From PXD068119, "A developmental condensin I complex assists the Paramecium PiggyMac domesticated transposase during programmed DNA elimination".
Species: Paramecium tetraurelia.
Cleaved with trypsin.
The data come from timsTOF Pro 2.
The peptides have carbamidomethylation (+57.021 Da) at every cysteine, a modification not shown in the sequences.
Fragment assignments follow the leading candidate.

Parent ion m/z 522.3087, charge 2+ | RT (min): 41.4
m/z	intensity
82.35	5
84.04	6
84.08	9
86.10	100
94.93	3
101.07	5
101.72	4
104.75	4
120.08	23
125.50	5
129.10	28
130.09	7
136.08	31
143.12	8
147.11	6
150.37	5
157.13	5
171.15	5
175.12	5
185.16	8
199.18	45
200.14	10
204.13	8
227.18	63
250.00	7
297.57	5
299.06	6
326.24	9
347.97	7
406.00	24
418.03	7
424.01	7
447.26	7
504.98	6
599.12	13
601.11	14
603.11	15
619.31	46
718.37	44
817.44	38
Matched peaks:
ion	m/z
y1 +K	147.11
y2 +G	204.13
y5 +GSV	447.26
y7 +GD	619.31
y8 +V	718.37
y9 +V	817.44
b2 +LL	227.18
b3 +V	326.24
y1-H2O	129.10
y1-NH3	130.09
a2	199.18
imm. K-NH3	84.08
imm. L/I	86.10
First choice: LLVVGDGSVGK (99%)
Mods: none
Calculated monoisotopic mass: 1042.6023 Da
Intensity explained: 63%
Bond coverage: 6 of 10
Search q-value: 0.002
Precursor neutral mass: 1042.603 Da